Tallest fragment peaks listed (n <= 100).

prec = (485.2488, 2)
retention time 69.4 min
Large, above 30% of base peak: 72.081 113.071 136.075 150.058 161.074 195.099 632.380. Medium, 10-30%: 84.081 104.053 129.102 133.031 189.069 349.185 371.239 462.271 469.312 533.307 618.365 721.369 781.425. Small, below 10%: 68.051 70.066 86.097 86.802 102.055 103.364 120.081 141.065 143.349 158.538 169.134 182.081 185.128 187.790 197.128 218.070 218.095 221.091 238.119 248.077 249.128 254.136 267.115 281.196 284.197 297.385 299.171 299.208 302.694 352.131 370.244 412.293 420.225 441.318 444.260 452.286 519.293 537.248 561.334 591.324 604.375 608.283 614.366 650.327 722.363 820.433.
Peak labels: 150.06 [y1]; 136.08 [imm. Y]; 161.07 [a2]; 72.08 [imm. V]; 721.37 [b7]; 104.05 [imm. M]; 189.07 [b2]; 618.37 [y6]; 462.27 [internal YGKI]; 84.08 [imm. K-17]; 349.19 [internal YGK]; 781.43 [y7]; 249.13 [y2]; 86.10 [imm. L/I]; 370.24 [internal GKIA]; 412.29 [internal KIAV]; 650.33 [b6]; 820.43 [b8]; 185.13 [internal IA]; 537.25 [b5]; 299.21 [internal GKI]; 352.13 [b3]; 284.20 [internal IAV]; 561.33 [y5]; 221.09 [internal YG]
Proposed peptide: GMYGKIAVM (confidence 0.99)
Mods: none
Formula: C43H72N10O11S2
Calculated mass: 968.4823 Da
Error: +0.7 ppm
Explained intensity: 54%
Bonds covered: 7 of 8
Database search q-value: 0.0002
From protein: DNA damage-binding protein 1 (DDB1, Q16531)
Protein's organism: Homo sapiens
Neutral mass: 968.483 Da

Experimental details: organism=Homo sapiens. Experimental condition: extract: MHC class I immunoprecipitated peptides. No protease digestion was performed before the peptides were measured. The instrument was orbitrap.